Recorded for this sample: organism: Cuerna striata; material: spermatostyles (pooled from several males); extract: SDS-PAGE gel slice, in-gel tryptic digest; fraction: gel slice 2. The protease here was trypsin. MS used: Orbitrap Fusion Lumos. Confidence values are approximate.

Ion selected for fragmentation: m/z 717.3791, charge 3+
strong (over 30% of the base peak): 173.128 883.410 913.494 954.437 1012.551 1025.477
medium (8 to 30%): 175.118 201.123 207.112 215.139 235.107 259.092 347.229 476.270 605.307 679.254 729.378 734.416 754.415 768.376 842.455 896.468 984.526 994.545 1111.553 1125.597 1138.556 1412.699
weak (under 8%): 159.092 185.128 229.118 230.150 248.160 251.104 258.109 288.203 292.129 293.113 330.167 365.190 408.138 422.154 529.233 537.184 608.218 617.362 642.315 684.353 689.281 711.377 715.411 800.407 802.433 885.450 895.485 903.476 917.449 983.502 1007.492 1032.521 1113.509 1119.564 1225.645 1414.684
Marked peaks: y(2) +TK at 248.160, y(3) +V at 347.229, y(4) +E at 476.270, y(5) +E at 605.307, y(6) +Y at 768.376, y(7) +D at 883.410, y(8) +A at 954.437, y(9) +A at 1025.477, y(10) +I at 1138.556, y(13) 2+ +LAV at 711.377, b(2) +TK at 230.150, b(6) at 729.378, b(6) 2+ at 365.190, b(7) +L at 842.455, b(8) +A at 913.494, b(9) +V at 1012.551, b(8)-H2O at 895.485, b(8)-NH3 at 896.468, b(9)-H2O at 994.545, int. VT-CO at 173.128, int. LA at 185.128, int. VT at 201.123, int. EV at 229.118, int. EQ at 258.109, int. EE at 259.092, int. YE at 293.113, int. EVT at 330.167, int. DYE at 408.138, int. YEE at 422.154, int. DYEE at 537.184
Hits:
  TKIEQELAVIAADYEEVTK (99%)
Mods: none; Formula: C95H156N22O34; Theoretical neutral mass: 2149.1154 Da; Matched intensity: 72%; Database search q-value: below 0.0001